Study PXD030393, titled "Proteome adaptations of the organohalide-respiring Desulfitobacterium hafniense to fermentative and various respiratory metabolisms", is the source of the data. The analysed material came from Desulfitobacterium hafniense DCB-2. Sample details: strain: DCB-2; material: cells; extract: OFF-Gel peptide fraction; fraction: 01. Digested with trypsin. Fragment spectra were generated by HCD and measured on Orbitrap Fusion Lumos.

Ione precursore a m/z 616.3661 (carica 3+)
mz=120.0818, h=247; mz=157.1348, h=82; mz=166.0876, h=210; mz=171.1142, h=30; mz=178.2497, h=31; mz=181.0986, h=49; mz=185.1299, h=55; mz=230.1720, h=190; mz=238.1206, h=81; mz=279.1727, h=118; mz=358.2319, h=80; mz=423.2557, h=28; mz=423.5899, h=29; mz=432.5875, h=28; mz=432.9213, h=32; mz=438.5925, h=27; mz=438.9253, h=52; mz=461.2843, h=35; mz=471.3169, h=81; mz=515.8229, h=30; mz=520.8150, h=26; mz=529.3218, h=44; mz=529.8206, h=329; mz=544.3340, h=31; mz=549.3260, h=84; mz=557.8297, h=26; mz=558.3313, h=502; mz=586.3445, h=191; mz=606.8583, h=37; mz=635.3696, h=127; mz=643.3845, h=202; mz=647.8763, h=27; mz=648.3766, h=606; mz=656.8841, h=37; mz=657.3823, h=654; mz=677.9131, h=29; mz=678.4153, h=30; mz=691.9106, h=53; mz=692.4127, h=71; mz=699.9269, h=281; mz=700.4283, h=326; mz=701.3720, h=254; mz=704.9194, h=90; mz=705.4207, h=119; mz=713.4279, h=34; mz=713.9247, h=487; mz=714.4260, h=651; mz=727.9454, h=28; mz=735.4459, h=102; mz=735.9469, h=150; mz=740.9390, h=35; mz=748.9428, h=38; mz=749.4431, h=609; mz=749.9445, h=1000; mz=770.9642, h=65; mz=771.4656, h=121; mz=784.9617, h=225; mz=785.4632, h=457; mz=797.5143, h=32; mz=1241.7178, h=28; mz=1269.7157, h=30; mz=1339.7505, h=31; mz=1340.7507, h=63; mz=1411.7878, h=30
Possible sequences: {"(tmt)-GALDDK(tmt)GPTLAALF": "99%"}
Formula: C79[13C]8H141N17[15N]2O24
Precursor mass error: +8.6 ppm
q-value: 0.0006
Cleavage: one end was not made by the enzyme
Stretches of unproven order: G1-A2
Assignments:
mz=120.0818, h=247, label=immonium F; mz=157.1348, h=82, label=internal AL-CO; mz=166.0876, h=210, label=y1; mz=171.1142, h=30, label=?; mz=178.2497, h=31, label=?; mz=181.0986, h=49, label=?; mz=185.1299, h=55, label=internal AL; mz=230.1720, h=190, label=intact tag; mz=238.1206, h=81, label=?; mz=279.1727, h=118, label=y2; mz=358.2319, h=80, label=b2; mz=423.2557, h=28, label=?; mz=423.5899, h=29, label=?; mz=432.5875, h=28, label=?; mz=432.9213, h=32, label=?; mz=438.5925, h=27, label=?; mz=438.9253, h=52, label=?; mz=461.2843, h=35, label=?; mz=471.3169, h=81, label=b3; mz=515.8229, h=30, label=?; mz=520.8150, h=26, label=b6-H2O 2+; mz=529.3218, h=44, label=?; mz=529.8206, h=329, label=b6 2+; mz=544.3340, h=31, label=?; mz=549.3260, h=84, label=b7-H2O 2+; mz=557.8297, h=26, label=?; mz=558.3313, h=502, label=b7 2+; mz=586.3445, h=191, label=b4; mz=606.8583, h=37, label=b8 2+; mz=635.3696, h=127, label=?; mz=643.3845, h=202, label=?; mz=647.8763, h=27, label=?; mz=648.3766, h=606, label=b9-H2O 2+; mz=656.8841, h=37, label=?; mz=657.3823, h=654, label=b9 2+; mz=677.9131, h=29, label=?; mz=678.4153, h=30, label=?; mz=691.9106, h=53, label=?; mz=692.4127, h=71, label=?; mz=699.9269, h=281, label=?; mz=700.4283, h=326, label=?; mz=701.3720, h=254, label=b5; mz=704.9194, h=90, label=b10-H2O 2+; mz=705.4207, h=119, label=b10-H2O 2+ iso1; mz=713.4279, h=34, label=?; mz=713.9247, h=487, label=b10 2+; mz=714.4260, h=651, label=y7-H2O; mz=727.9454, h=28, label=?; mz=735.4459, h=102, label=?; mz=735.9469, h=150, label=?; mz=740.9390, h=35, label=?; mz=748.9428, h=38, label=?; mz=749.4431, h=609, label=b11 2+; mz=749.9445, h=1000, label=b11 2+ iso1; mz=770.9642, h=65, label=?; mz=771.4656, h=121, label=?; mz=784.9617, h=225, label=b12 2+; mz=785.4632, h=457, label=?; mz=797.5143, h=32, label=?; mz=1241.7178, h=28, label=?; mz=1269.7157, h=30, label=?; mz=1339.7505, h=31, label=?; mz=1340.7507, h=63, label=?; mz=1411.7878, h=30, label=?